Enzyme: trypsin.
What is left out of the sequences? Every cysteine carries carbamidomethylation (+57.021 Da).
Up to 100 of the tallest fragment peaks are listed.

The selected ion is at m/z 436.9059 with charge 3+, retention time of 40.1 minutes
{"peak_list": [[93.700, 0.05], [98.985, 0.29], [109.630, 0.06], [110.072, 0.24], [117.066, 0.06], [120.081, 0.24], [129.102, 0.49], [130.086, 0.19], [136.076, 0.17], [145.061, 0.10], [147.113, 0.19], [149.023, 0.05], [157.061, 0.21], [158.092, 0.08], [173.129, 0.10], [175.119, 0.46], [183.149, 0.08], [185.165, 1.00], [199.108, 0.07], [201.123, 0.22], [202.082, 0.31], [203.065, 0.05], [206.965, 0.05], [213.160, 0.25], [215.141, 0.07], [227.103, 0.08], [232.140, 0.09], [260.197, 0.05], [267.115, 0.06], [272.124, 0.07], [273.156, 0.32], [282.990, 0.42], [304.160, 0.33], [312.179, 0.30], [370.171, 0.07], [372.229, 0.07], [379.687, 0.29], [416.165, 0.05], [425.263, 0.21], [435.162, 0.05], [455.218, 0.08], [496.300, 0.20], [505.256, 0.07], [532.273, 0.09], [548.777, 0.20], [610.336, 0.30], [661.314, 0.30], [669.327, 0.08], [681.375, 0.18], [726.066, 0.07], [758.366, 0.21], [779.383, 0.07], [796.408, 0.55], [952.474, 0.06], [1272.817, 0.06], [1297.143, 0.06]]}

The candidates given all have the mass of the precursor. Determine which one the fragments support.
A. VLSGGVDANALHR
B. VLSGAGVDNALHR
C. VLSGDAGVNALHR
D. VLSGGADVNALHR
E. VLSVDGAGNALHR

A

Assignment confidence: firm
Identified fragments:
110.072 → Imm-H
117.066 → int. SG-CO
145.061 → int. SG
158.092 → y1-NH3
173.129 → int. LS-CO
175.119 → y1
185.165 → a2
201.123 → int. LS
202.082 → int. SGG
213.160 → b2
272.124 → int. GVD
312.179 → y2
425.263 → y3
496.300 → y4
505.256 → y10++
548.777 → y11++
610.336 → y5
681.375 → y6
779.383 → y7-NH3
796.408 → y7